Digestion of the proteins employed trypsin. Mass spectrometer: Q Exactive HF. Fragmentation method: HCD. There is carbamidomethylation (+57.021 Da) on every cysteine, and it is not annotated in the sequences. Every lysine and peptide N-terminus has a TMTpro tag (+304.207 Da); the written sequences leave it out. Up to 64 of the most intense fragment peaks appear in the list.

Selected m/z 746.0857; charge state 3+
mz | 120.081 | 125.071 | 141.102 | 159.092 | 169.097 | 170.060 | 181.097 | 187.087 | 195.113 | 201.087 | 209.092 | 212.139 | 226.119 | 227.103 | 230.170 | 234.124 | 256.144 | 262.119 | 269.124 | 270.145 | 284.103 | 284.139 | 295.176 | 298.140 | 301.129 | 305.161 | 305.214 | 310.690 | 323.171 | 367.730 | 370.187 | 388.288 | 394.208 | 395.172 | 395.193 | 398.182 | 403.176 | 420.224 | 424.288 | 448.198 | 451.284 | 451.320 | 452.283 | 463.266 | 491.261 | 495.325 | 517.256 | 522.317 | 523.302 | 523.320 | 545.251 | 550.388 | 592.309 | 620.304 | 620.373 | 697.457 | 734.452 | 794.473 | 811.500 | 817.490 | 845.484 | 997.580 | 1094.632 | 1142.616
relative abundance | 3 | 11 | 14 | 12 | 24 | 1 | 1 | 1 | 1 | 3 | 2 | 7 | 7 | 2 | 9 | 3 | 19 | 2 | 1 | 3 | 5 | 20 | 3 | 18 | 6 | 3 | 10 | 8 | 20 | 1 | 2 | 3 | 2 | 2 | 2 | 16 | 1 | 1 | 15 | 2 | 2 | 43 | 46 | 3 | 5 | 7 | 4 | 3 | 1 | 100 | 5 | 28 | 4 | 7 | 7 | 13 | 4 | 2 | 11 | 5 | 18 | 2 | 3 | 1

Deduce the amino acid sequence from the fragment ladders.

Precursor neutral mass is 2235.235 Da (m/z 746.0857, charge state 3+).

y ladder (C-terminus first), start = water + proton (19.018):
y1 451.320: +432.302 = K(+304.21)
y2 550.388: +99.068 = V
y3 697.457: +147.069 = F
y4 811.500: +114.043 = N
y5 997.580: +186.080 = W
y6 1094.632: +97.052 = P
Last y -> MH+ (whole peptide): 1141.61 = residues not identified by this step

Beginning at a proton (1.007), read the b ions from the N-terminus:
b1 452.283: +451.276 = F with the terminal +304.21
b2 523.320: +71.037 = A
b3 620.373: +97.053 = P
b5 845.484: +225.111 = a gap consistent with P + Q
b ion 1142.616: +297.132 = residues not identified by this step

Sequence with mass gaps: FAP<gap 225.111><gap 297.132>PWNFVK.

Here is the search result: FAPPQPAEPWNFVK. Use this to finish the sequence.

225.111: PQ, 225.111 by calculation
297.132: PAE, 297.132 by calculation
Its calculated mass is 2235.234 Da, and the precursor gives 2235.235.

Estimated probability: 99%
Annotated peaks:
- 120.08: Imm-F
- 141.10: AP-CO internal
- 159.09: Imm-W
- 169.10: AP internal
- 195.11: PP internal
- 201.09: AE internal
- 209.09: EP-H2O internal
- 226.12: PQ internal
- 227.10: EP internal
- 234.12: NF-CO internal
- 256.14: PW-CO internal
- 262.12: NF internal
- 284.14: PW internal
- 298.14: PAE internal
- 301.13: WN internal
- 305.21: intact tag
- 323.17: PPQ internal
- 394.21: APPQ internal
- 395.19: PAEP internal
- 398.18: PWN internal
- 420.22: PPQP internal
- 424.29: a1
- 448.20: WNF internal
- 451.32: y1
- 452.28: b1
- 491.26: PPQPA internal
- 495.33: a2
- 523.32: b2
- 545.25: PWNF internal
- 550.39: y2
- 620.30: PPQPAE internal
- 620.37: b3
- 697.46: y3
- 794.47: y4-NH3
- 811.50: y4
- 817.49: a5
- 845.48: b5
- 997.58: y5
- 1094.63: y6
- 1142.62: b8